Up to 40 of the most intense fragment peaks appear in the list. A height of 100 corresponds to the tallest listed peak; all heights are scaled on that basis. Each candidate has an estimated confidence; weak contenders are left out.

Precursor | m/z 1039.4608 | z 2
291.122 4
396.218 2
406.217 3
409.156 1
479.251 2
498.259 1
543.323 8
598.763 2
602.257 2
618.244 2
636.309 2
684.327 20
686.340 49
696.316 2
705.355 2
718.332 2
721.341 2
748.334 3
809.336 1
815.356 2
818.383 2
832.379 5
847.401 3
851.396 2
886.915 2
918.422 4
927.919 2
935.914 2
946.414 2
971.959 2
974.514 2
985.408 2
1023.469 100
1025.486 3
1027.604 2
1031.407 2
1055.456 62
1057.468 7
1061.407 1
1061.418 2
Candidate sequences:
* FHGREGNC[Carbamidomethyl]PLTC[Carbamidomethyl]DLC[Carbamidomethyl]NK (prob. 40%)
Assignments:
498.259,b4
684.327,b6
809.336,y6
1023.469,y8
1055.456,b9

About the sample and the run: The sample comes from Rattus norvegicus. CA1 homogenized in SDS lysis buffer with NEM; K27 polyubiquitin immunoprecipitation on magnetic streptavidin beads; S-Trap trypsin digestion; LC-ESI-MS/MS on timsTOF Flex, ddaPASEF, duplicate injections. Experimental condition: strain: Sprague-Dawley; material: dorsal hippocampus CA1; extract: K27 polyubiquitin immunoprecipitation; sex: female. Proteolysis was carried out with trypsin. Instrument used: Bruker Daltonics timsTOF series.